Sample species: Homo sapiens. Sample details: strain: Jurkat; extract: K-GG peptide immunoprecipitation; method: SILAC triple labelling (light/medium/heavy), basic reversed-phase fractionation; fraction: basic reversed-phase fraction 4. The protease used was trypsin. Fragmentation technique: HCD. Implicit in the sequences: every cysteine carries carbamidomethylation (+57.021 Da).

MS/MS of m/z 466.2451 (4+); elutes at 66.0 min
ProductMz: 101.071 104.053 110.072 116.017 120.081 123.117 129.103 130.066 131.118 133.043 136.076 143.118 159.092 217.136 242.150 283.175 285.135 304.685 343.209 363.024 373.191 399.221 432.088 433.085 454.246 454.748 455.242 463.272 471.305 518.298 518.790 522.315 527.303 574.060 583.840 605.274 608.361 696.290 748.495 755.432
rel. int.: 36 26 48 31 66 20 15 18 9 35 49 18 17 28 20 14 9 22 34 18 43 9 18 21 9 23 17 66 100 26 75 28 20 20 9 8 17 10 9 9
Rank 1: MLQYCLQGLFHPARK
Confidence in the match: confident, 99%
Other possibilities: none in contention
Monoisotopic mass: 1860.9491 Da | Source protein: Splicing factor 3B subunit 1 (SF3B1, O75533) | Residues: 1246-1260 | Species: Homo sapiens | Observed mass: 1860.951 Da
Annotation:
  101.07 Imm-Q
  104.05 Imm-M
  110.07 Imm-H
  120.08 Imm-F
  129.10 y1-H2O
  133.04 Imm-C(cam)
  136.08 Imm-Y
  217.14 a2
  242.15 int. LQ
  285.14 int. FH
  304.69 y5 2+
  373.19 b3
  455.24 int. GLFH
  463.27 y8 2+
  471.31 y4
  518.79 y9-NH3 2+
  527.30 y9 2+
  583.84 y10 2+
  608.36 y5
  696.29 b5
  755.43 y6